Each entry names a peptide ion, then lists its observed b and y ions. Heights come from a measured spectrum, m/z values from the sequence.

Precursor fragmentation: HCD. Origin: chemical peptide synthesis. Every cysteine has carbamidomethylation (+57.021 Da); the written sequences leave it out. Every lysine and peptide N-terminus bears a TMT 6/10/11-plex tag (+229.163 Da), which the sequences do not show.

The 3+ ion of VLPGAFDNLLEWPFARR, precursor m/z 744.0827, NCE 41
#1 175.119	68% (y1)
#2 275.166	1% (y4++)
#3 323.693	23% (y5++)
#4 329.239	94% (b1)
#5 331.220	3% (y2)
#6 402.257	3% (y3)
#7 416.732	22% (y6++)
#8 442.323	100% (b2)
#9 481.254	2% (y7++)
#10 537.796	4% (y8++)
#11 539.375	3% (b3)
#12 549.326	4% (y4)
#13 594.338	3% (y9++)
#14 596.397	40% (b4)
#15 646.378	25% (y5)
#16 651.359	24% (y10++)
#17 667.434	76% (b5)
#18 708.873	2% (y11++)
#19 782.407	2% (y12++)
#20 814.502	9% (b6)
#21 832.458	11% (y6)
#22 846.436	4% (y14++)
#23 894.963	14% (y15++)
#24 929.529	27% (b7)
#25 951.505	2% (y16++)
#26 961.500	7% (y7)
#27 1043.572	24% (b8)
#28 1074.584	4% (y8)
#29 1156.656	4% (b9)
#30 1269.740	1% (b10)
#31 1398.783	1% (b11)

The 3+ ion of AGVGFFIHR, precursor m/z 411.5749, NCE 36
#1 120.081	100% (imm. F)
#2 156.593	3% (y2++)
#3 175.119	26% (y1)
#4 213.135	2% (y3++)
#5 286.669	1% (y4++)
#6 301.207	9% (b1)
#7 312.178	25% (y2)
#8 358.229	40% (b2)
#9 425.262	31% (y3)
#10 457.297	26% (b3)
#11 514.319	74% (b4)
#12 572.330	29% (y4)
#13 661.387	18% (b5)
#14 719.399	3% (y5)
#15 776.420	4% (y6)
#16 808.456	2% (b6)

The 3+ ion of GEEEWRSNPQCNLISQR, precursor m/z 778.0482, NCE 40
#1 175.119	100% (y1)
#2 287.192	12% (b1)
#3 303.178	12% (y2)
#4 390.210	33% (y3)
#5 416.234	24% (b2)
#6 503.294	19% (y4)
#7 508.754	12% (b6++)
#8 545.277	35% (b3)
#9 552.270	3% (b7++)
#10 558.285	7% (y9++)
#11 609.291	43% (b8++)
#12 616.378	13% (y5)
#13 657.817	4% (b9++)
#14 674.319	84% (b4)
#15 721.847	27% (b10++)
#16 730.421	15% (y6)
#17 736.873	5% (y12++)
#18 801.862	15% (b11++)
#19 829.913	32% (y13++)
#20 858.883	77% (b12++)
#21 860.399	22% (b5)
#22 890.451	36% (y7)
#23 894.434	7% (y14++)
#24 915.426	19% (b13++)
#25 958.955	9% (y15++)
#26 971.968	6% (b14++)
#27 1015.484	4% (b15++)
#28 1016.500	7% (b6)
#29 1018.510	18% (y8)
#30 1115.563	61% (y9)
#31 1217.575	5% (b8)
#32 1229.606	15% (y10)
#33 1316.638	23% (y11)

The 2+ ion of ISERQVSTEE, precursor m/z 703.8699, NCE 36
#1 148.060	11% (y1)
#2 277.103	11% (y2)
#3 343.254	46% (b1)
#4 378.151	8% (y3)
#5 422.248	25% (b5++)
#6 430.286	11% (b2)
#7 465.183	5% (y4)
#8 471.782	17% (b6++)
#9 515.298	20% (b7++)
#10 559.329	31% (b3)
#11 565.822	25% (b8++)
#12 630.343	100% (b9++)
#13 715.430	14% (b4)
#14 848.411	19% (y7)
#15 942.557	6% (b6)
#16 977.453	9% (y8)
#17 1064.485	48% (y9)

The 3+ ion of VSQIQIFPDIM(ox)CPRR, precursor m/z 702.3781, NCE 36
#1 175.119	26% (y1)
#2 214.640	6% (y3++)
#3 294.655	5% (y4++)
#4 329.239	13% (b1)
#5 368.173	2% (y5++)
#6 416.271	10% (b2)
#7 424.715	29% (y6++)
#8 428.273	6% (y3)
#9 530.755	5% (y8++)
#10 544.329	91% (b3)
#11 588.303	4% (y4)
#12 604.289	2% (y9++)
#13 657.413	63% (b4)
#14 785.472	100% (b5)
#15 848.423	4% (y6)
#16 888.948	2% (y14++)
#17 898.556	44% (b6)
#18 963.450	2% (y7)
#19 966.008	2% (b14++)
#20 1045.624	17% (b7)
#21 1060.503	10% (y8)
#22 1207.571	2% (y9)
#23 1257.704	15% (b9)

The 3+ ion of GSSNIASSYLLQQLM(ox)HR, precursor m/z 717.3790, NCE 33
#1 175.119	25% (y1)
#2 287.192	1% (b1)
#3 312.178	28% (y2)
#4 350.682	2% (y5++)
#5 459.213	21% (y3)
#6 461.256	4% (b3)
#7 471.253	19% (y7++)
#8 527.795	10% (y8++)
#9 572.297	25% (y4)
#10 575.299	100% (b4)
#11 609.327	6% (y9++)
#12 652.843	4% (y10++)
#13 688.383	49% (b5)
#14 700.356	34% (y5)
#15 731.877	1% (y12++)
#16 759.420	31% (b6)
#17 828.414	49% (y6)
#18 846.452	19% (b7)
#19 933.484	32% (b8)
#20 941.499	34% (y7)
#21 1054.583	13% (y8)
#22 1096.547	25% (b9)
#23 1209.631	14% (b10)
#24 1217.646	3% (y9)
#25 1304.678	3% (y10)
#26 1322.715	5% (b11)
#27 1391.710	4% (y11)
#28 1450.774	1% (b12)
#29 1462.747	1% (y12)

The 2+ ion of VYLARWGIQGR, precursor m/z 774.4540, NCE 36
#1 175.119	100% (y1)
#2 232.140	17% (y2)
#3 329.239	94% (b1)
#4 360.199	13% (y3)
#5 472.265	4% (y8++)
#6 492.302	47% (b2)
#7 530.305	23% (y5)
#8 538.316	6% (b7++)
#9 605.386	36% (b3)
#10 610.338	11% (y10++)
#11 658.887	19% (b9++)
#12 676.423	26% (b4)
#13 687.398	28% (b10++)
#14 716.384	47% (y6)
#15 832.524	21% (b5)
#16 872.485	6% (y7)
#17 943.522	19% (y8)
#18 1018.604	43% (b6)
#19 1056.606	6% (y9)
#20 1075.625	15% (b7)
#21 1188.709	9% (b8)
#22 1219.669	19% (y10)
#23 1316.768	11% (b9)

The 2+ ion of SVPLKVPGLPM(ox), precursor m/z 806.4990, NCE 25
#1 263.106	53% (y2)
#2 317.202	8% (b1)
#3 376.190	1% (y3)
#4 416.271	27% (b2)
#5 492.336	4% (b5++)
#6 530.264	32% (y5)
#7 541.871	20% (b6++)
#8 598.867	3% (y9++)
#9 618.908	9% (b8++)
#10 626.407	5% (b4)
#11 629.333	3% (y6)
#12 675.450	100% (b9++)
#13 723.976	5% (b10++)
#14 983.665	7% (b5)
#15 1082.734	30% (b6)
#16 1196.727	11% (y9)
#17 1236.808	2% (b8)
#18 1349.892	18% (b9)

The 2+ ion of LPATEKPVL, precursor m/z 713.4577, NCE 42
#1 231.170	20% (y2)
#2 328.223	7% (y3)
#3 343.254	100% (b1)
#4 440.307	6% (b2)
#5 511.344	9% (b3)
#6 542.334	1% (y8++)
#7 549.850	11% (b6++)
#8 612.392	6% (b4)
#9 647.910	3% (b8++)
#10 685.481	20% (y4)
#11 741.434	13% (b5)
#12 814.524	5% (y5)
#13 915.571	8% (y6)
#14 986.608	5% (y7)
#15 1083.661	27% (y8)

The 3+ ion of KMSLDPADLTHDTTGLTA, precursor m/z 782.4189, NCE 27
#1 191.103	8% (y2)
#2 517.309	100% (b5++)
#3 658.868	25% (b8++)
#4 765.934	17% (b10++)
#5 1312.638	8% (y13)